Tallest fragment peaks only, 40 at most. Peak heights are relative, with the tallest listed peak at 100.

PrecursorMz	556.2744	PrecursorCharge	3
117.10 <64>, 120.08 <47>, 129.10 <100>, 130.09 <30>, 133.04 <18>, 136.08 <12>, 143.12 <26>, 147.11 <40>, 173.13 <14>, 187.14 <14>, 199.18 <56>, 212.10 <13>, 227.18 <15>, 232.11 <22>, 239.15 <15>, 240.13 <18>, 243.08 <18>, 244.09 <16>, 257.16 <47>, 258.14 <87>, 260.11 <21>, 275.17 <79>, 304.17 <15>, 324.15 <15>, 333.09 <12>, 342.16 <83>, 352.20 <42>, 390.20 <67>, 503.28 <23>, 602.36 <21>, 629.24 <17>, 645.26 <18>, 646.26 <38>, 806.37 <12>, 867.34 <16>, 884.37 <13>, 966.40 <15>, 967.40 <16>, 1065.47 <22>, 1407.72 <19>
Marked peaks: y1-H2O 129.10, y2-NH3 258.14, y2 275.17, y3 390.20, immonium F 120.08, y2-H2O 257.16, y1 147.11, y1-NH3 130.09, y4 503.28, b10 1065.47, a2 232.11, y5 602.36, b2 260.11, y13 1407.72, immonium C(cam) 133.04, b9 iso1 967.40, b9 966.40, int. GFV 304.17, int. C[+57.0215]GD 333.09
Potential peptides:
1) VC[+57.0215]GDSDKGFVVIN[+0.9840]QK	near certain, 99%
Modifications: carbamidomethylation on C2 and deamidation on N13
Elemental formula: C71H115N19O25S
Calculated mass: 1665.8032 Da
Mass error: -1.1 ppm
Explained intensity: 57%
Backbone bonds with an ion: 7 of 14
Organism: Mus musculus

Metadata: Sample from Mus musculus. Experimental condition: material: testis; genotype: wild type; extract: PDCD5 immunoprecipitate. For digestion, trypsin was used. For these measurements the instrument was Q Exactive Plus. Multiply charged fragments may be listed at their singly charged m/z, since the data were charge-deconvoluted.